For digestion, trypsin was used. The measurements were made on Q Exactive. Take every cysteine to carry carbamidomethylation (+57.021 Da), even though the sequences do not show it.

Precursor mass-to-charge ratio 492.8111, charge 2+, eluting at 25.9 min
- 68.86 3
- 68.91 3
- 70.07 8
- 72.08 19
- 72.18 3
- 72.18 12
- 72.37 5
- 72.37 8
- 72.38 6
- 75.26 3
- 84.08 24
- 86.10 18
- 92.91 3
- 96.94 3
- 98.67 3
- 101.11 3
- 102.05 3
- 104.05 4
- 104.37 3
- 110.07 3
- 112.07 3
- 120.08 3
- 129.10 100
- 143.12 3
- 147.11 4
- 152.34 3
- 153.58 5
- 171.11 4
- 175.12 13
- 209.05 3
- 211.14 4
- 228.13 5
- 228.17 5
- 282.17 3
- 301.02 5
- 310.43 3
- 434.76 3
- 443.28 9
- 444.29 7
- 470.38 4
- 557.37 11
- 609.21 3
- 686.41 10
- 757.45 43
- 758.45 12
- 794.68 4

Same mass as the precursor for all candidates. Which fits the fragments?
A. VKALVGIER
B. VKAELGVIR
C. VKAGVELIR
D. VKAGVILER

B, that is, VKAELGVIR. Counting the matched b and y ions gives 5 for A, 7 for B, 5 for C and 5 for D.

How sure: 0.99
Peaks accounted for:
V immonium	72.08
K-NH3 immonium	84.08
L/I immonium	86.10
K immonium	101.11
E immonium	102.05
y1	175.12
b2-NH3	211.14
b2	228.17
y8-NH3++	434.76
y8++	443.28
y4	444.29
y5	557.37
y6	686.41
y7	757.45